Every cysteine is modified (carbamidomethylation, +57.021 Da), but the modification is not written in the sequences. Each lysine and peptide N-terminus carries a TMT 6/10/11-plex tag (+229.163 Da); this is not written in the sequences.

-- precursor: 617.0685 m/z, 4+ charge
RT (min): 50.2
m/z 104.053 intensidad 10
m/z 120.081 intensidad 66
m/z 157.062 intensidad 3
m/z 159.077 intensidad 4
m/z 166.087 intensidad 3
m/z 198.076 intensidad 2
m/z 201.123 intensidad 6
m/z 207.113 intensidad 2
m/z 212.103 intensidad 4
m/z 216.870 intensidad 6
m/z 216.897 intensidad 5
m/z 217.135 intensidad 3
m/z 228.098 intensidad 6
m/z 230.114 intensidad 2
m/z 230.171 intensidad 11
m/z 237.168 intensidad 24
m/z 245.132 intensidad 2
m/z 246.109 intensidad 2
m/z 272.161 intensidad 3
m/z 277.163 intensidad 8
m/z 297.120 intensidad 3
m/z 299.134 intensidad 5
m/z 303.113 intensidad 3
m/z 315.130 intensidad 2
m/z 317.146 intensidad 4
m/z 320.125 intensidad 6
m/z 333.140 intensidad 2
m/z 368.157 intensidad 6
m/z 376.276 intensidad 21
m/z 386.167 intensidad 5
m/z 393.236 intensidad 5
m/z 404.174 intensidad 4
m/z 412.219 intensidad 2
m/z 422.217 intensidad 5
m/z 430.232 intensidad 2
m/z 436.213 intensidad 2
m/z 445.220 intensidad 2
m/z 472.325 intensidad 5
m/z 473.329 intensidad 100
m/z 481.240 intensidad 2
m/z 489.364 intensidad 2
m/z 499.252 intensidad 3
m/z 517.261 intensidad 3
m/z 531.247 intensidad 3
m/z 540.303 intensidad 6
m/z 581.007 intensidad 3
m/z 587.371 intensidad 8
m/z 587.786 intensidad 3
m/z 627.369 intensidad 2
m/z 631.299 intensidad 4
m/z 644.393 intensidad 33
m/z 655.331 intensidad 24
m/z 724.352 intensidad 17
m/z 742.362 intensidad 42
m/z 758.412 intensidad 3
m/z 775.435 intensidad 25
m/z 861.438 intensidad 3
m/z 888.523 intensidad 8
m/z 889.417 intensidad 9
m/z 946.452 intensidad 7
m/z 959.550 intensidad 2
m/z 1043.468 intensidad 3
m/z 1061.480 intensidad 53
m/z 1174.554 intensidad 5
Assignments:
  104.053 M immonium
  120.081 F immonium
  159.077 int(SA)
  201.123 int(LS)
  212.103 int(NP)
  217.135 int(IM-CO)
  228.098 int(SSA-H2O)
  230.114 int(ASA)
  230.171 whole tag
  237.168 y2(2+)
  245.132 int(IM)
  246.109 int(SSA)
  272.161 int(SAI)
  303.113 int(MGN)
  317.146 int(SASA)
  320.125 int(FGD)
  333.140 int(SSAS)
  376.276 y1
  393.236 b1
  473.329 y2
  540.303 b2
  587.371 y3
  627.369 y4-NH3
  644.393 y4
  655.331 b3
  724.352 b4-H2O
  742.362 b4
  758.412 y5-NH3
  775.435 y5
  888.523 y6
  946.452 b6
  959.550 y7
  1043.468 b7-H2O
  1061.480 b7
  1174.554 b8
Peptide: YFDSFGDLSSASAIMGNPK
How sure: 99%
Mods: only the fixed ones | Calculated monoisotopic mass: 2464.2350 Da | Precursor mass error: +4.0 ppm | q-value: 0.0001

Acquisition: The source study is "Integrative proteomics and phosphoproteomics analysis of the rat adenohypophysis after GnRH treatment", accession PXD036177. The sample was taken from Rattus norvegicus. Experimental condition: material: adenohypophysis; multiplexed conditions: negative control and GnRH (gonadorelin) treated. Enzymatic digestion was performed using trypsin. Instrument: Q Exactive HF (fragmentation by HCD).